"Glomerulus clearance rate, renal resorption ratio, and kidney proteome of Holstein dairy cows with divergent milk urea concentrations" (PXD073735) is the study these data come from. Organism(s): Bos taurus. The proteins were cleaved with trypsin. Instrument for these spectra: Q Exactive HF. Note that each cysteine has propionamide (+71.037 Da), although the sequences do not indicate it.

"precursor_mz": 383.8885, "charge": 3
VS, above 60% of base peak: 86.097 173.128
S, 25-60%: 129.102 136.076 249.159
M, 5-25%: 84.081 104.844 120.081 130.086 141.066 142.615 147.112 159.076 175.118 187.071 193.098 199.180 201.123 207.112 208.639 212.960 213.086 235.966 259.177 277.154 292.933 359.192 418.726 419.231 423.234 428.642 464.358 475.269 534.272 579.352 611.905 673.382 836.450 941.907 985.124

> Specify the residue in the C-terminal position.
Lysine [K].

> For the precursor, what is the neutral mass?
The value is 1148.644 Da, the product of (m/z − 1.00728) and 3.

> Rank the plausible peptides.
SLIYSVKPDK (prob. 0.99)

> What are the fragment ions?
147.112 is y(1)+, 359.192 is y(3)+, 673.382 is y(6)+, 836.450 is y(7)+, 418.726 is y(7)++, 475.269 is y(8)++, 201.123 is b(2)+, 129.102 is y(1)-H2O+, 130.086 is y(1)-NH3+, 173.128 is a(2)+, 213.086 is int(PD), 249.159 is int(IY-CO), 277.154 is int(IY), 84.081 is imm K-NH3, 86.097 is imm L/I, 136.076 is imm Y

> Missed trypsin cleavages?
No missed cleavages.

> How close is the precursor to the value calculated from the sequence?
The expected m/z is 383.8887, making the error -0.4 ppm.